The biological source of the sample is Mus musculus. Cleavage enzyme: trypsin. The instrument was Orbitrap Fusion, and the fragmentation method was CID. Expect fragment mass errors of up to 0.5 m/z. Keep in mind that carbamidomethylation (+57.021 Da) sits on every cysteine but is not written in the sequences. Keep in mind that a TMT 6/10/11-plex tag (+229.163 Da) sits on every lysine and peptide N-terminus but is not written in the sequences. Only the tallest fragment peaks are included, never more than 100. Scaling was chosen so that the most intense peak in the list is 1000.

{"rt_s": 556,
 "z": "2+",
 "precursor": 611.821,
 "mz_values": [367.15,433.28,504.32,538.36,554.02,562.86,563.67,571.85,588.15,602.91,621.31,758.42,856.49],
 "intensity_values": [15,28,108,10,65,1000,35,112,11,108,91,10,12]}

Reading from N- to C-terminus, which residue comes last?
Lysine (K)

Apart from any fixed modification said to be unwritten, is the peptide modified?
Yes, phosphorylation on T4.

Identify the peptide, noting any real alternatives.
HGNT[Phospho]AGK (highly likely) / HS[Phospho]QGAGK (less likely)

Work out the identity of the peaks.
433.28: y2 | 504.32: y3 | 538.36: b3 | 562.86: parent-H3PO4^2+ | 602.91: parent-H2O^2+ | 621.31: b4-H3PO4 | 758.42: y6-H3PO4

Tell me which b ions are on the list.
b3.

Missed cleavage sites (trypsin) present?
Count: 0.

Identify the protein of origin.
Copine-4 (Cpne4, Q8BLR2), residues 134 to 140.

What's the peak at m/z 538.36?
Identity of m/z 538.36: b3 - the first 3 residues (HGN), charge 1+.